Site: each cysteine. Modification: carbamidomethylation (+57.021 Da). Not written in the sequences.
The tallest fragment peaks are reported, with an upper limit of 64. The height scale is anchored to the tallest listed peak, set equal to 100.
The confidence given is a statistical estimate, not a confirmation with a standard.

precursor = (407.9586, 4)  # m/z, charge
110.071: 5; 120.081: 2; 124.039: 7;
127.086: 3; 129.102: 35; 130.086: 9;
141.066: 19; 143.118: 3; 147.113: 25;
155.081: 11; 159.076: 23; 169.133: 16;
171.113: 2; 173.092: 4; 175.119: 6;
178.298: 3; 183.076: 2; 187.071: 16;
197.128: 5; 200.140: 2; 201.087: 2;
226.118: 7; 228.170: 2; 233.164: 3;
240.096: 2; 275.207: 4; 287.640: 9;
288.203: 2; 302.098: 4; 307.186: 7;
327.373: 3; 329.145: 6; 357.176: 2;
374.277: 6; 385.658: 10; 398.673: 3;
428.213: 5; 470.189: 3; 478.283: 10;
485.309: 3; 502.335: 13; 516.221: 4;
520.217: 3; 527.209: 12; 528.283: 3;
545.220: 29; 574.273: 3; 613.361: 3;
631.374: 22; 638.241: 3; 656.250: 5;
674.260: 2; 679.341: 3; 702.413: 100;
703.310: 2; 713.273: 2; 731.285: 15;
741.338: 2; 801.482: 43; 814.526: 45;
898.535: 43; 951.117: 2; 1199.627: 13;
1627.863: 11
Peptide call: GEDKDEGPVAEQVKK
Confidence: 99%
Formula: C68H113N19O27
Calculated mass: 1627.8053 Da
Precursor mass error: -0.0 ppm
Share of listed intensity explained: 75%
Bonds covered: 13 of 14
From protein: Ataxin-2-like protein (ATXN2L, Q8WWM7)
Observed mass: 1627.805 Da
Order not fixed by the main ion series: G1-E2
Peak labels: 127.086 is internal GP-28, 129.102 is y1-18, 130.086 is y1-17, 143.118 is internal VA-28, 147.113 is y1, 155.081 is internal GP, 159.076 is a2, 169.133 is internal PV-28, 171.113 is internal VA, 173.092 is internal AE-28, 183.076 is internal AE-18, 187.071 is b2, 197.128 is internal PV, 201.087 is internal AE, 228.170 is internal VK, 275.207 is y2, 302.098 is b3, 307.186 is y5-18^2, 329.145 is internal AEQ, 357.176 is internal EQV, 374.277 is y3, 428.213 is internal VAEQ, 478.283 is y9^2, 485.309 is y4-17, 502.335 is y4, 527.209 is b5-18, 545.220 is b5, 613.361 is y5-18, 631.374 is y5, 656.250 is b6-18, 674.260 is b6, 702.413 is y6, 713.273 is b7-18, 731.285 is b7, 801.482 is y7, 898.535 is y8, 1199.627 is y11

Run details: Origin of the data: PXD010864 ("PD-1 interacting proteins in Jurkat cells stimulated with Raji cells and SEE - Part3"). Sample from Homo sapiens. Affinity purification-mass spectrometry of Twin-Strep-tagged PD-1 expressed in Jurkat T cells to define the PD-1 interactome after contact with Raji B cells, with or without PD-L1 and the superantigen SEE. Cells were lysed before or 2 and 5 min after contact, with untagged PD-1 Jurkat cells as specificity controls, in three biological replicates. The runs here are peak lists from data-dependent runs used for spectral library building. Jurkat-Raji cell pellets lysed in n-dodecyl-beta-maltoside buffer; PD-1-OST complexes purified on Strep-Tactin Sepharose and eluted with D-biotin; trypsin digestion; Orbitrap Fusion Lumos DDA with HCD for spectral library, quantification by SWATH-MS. Sample conditions: strain: Jurkat T cells with Raji B cells; material: cell lysate; extract: Strep-Tactin affinity purification of PD-1 complexes. Digestion was done with trypsin. Spectra from Orbitrap Fusion Lumos. These are deconvoluted peaks, so an ion of higher charge, the precursor included, can appear at its 1+ m/z.